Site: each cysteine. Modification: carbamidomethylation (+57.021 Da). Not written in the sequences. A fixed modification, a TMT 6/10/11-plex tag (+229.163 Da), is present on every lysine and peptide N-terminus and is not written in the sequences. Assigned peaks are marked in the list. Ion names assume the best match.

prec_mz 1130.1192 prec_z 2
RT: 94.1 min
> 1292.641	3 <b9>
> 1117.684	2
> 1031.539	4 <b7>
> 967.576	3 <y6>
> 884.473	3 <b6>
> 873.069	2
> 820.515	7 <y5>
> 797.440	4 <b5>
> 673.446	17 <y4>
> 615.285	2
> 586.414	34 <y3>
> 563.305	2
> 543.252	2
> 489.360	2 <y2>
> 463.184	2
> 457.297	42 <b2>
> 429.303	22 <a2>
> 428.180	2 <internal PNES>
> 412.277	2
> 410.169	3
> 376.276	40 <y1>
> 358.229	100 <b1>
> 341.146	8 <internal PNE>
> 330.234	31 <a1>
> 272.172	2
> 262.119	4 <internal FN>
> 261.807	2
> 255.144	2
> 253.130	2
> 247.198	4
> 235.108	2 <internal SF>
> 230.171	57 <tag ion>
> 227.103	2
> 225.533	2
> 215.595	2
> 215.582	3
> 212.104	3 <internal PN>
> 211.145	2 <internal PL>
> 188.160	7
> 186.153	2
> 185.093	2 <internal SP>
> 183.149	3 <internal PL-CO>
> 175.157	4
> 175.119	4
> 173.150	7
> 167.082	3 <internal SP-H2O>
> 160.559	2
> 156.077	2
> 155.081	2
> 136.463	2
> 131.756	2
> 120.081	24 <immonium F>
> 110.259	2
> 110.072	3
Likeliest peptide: QVPNESFFNFFSPLK, very strong
Modified residues: only the fixed ones
Calculated monoisotopic mass: 2258.2141 Da
Precursor mass error: +4.3 ppm
Share of listed intensity explained: 85%
Protein: Nucleosome assembly protein 1-like 4 (Nap1l4, Q78ZA7)
Measured neutral mass: 2258.224 Da

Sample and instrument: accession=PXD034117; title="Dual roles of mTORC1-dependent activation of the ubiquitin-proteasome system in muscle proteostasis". Organism(s): Mus musculus. Recorded for this sample: material: skeletal muscle. Proteolysis: trypsin. MS instrument: Q Exactive HF.